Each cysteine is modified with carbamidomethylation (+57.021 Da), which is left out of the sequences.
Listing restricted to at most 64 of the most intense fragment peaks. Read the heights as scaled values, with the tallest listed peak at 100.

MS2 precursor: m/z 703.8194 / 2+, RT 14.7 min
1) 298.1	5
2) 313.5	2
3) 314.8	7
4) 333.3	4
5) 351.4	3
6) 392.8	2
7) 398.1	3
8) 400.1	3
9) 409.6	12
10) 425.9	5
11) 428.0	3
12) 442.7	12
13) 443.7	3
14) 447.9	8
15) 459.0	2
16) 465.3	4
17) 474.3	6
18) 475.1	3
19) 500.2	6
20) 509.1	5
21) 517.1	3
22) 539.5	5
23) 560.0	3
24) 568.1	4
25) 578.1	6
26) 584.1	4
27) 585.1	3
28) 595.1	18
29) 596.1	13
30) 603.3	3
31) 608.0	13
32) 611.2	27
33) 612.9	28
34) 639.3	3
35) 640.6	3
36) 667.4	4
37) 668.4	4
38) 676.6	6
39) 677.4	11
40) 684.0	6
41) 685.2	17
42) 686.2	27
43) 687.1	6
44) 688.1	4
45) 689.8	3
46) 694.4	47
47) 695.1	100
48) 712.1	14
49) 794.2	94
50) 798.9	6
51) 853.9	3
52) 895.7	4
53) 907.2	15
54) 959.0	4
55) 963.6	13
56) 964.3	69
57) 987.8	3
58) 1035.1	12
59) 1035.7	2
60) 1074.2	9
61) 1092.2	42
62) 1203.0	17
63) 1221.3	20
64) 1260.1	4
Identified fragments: b5-17 at 425.9, b5 at 442.7, b5 iso1 at 443.7, y4 at 447.9, b7-18 at 595.1, y5 at 608.0, y12^2 at 611.2, b7 at 612.9, p-18^2 at 694.4, b8 at 712.1, y7 at 794.2, b9 at 798.9, y8 at 907.2, b10 at 959.0, y9 at 964.3, y10 at 1035.1, b11 at 1074.2, y11 at 1092.2, b12 at 1203.0, y12 at 1221.3, b13 at 1260.1
Candidate: GQEGAGIVSCDEGK, 0.99
Molecular formula: C55H91N17O24S | Bond coverage: 12 of 13 | Source protein: Amidophosphoribosyltransferase (purF, A0A2T5IIH2) | Residues: 38-51 | Species: Trichococcus patagoniensis | Precursor neutral mass: 1405.624 Da

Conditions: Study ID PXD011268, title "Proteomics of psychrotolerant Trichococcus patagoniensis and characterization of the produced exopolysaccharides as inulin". The material is from Trichococcus patagoniensis. The proteins were cleaved with trypsin. Setup: LTQ Orbitrap, CID. MS2 resolution: low (0.5 m/z tolerance).